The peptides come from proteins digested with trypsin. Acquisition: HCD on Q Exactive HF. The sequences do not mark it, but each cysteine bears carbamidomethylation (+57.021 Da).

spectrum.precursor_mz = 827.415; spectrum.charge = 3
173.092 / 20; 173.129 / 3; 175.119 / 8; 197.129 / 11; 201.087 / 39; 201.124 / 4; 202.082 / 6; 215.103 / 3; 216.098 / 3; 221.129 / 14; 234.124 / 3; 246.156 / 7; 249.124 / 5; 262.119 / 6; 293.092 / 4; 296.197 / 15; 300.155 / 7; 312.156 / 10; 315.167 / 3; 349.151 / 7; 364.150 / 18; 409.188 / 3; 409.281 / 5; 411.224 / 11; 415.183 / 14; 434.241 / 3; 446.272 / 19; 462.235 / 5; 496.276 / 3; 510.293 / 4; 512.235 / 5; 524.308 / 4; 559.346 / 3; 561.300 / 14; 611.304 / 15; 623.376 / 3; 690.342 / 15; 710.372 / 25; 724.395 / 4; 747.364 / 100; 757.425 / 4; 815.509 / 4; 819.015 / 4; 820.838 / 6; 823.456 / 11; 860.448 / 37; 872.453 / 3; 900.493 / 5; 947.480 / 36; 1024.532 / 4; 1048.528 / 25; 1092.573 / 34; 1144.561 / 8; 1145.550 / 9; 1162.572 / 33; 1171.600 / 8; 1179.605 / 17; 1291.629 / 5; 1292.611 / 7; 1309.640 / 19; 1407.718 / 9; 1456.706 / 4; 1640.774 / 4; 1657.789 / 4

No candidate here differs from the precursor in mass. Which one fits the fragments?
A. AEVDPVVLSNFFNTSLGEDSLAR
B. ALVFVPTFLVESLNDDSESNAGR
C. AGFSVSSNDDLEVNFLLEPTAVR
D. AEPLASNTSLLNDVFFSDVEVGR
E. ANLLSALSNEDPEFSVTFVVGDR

A
Matched b and y fragment ions: 22 for A, 1 for B, 3 for C, 3 for D and 1 for E.

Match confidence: very strong, 99%
Assigned peaks:
173.09,a2
173.13,LS-CO internal
175.12,y1
197.13,PV internal
201.09,b2
201.12,LS internal
202.08,SN internal
215.10,VD internal
216.10,NT internal
234.12,NF-CO internal
246.16,y2
262.12,NF internal
296.20,PVV internal
300.16,b3
312.16,VDP internal
315.17,LSN internal
349.15,SNF internal
409.19,NFF internal
409.28,PVVL internal
411.22,VDPV internal
415.18,b4
446.27,y4
462.24,LSNF internal
512.24,b5
561.30,y5
611.30,b6
690.34,y6
710.37,b7
747.36,y7
823.46,b8
860.45,y8
947.48,y9
1024.53,b10
1048.53,y10
1144.56,y11-H2O
1145.55,y11-NH3
1162.57,y11
1171.60,b11
1291.63,y12-H2O
1292.61,y12-NH3
1309.64,y12
1456.71,y13
1657.79,y15